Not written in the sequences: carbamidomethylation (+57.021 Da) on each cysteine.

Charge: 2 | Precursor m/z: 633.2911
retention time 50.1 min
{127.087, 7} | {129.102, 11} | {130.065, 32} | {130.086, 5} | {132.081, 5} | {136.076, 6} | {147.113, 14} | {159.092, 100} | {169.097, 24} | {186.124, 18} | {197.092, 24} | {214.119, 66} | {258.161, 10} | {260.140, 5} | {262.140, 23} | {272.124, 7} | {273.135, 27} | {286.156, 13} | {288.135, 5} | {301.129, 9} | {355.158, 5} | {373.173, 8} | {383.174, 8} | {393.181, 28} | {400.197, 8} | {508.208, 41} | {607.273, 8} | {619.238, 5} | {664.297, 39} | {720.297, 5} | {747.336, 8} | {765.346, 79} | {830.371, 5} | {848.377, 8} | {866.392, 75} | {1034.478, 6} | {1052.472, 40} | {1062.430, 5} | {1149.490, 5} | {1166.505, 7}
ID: unknown
Observed mass: 1264.568 Da

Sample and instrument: The sample was digested using trypsin. MS instrument: Orbitrap Fusion Lumos | fragmentation: HCD.